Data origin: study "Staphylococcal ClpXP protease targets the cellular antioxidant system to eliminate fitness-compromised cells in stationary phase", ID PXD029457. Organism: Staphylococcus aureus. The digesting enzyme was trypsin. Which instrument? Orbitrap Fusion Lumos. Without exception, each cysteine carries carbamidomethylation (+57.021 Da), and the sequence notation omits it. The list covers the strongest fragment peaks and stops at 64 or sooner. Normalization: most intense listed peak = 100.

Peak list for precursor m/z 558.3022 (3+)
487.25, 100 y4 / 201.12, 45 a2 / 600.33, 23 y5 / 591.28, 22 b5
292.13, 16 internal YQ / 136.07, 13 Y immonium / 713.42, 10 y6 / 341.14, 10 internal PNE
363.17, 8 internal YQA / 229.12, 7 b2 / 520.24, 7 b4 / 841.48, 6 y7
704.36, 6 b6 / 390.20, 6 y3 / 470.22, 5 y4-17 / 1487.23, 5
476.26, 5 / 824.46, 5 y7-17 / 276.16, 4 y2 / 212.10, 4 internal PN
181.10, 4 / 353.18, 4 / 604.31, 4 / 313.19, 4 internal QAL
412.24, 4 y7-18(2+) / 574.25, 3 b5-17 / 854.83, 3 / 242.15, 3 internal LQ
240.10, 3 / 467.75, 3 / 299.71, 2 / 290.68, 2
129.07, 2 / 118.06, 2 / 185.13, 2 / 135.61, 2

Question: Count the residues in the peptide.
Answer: Length: 14 residues.

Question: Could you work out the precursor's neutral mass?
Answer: 1671.885 Da, from (m/z − 1.00728) × 3.

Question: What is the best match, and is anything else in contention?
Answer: DIYQALQQLIPNEK (confident, 99%)

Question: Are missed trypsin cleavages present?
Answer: None were missed.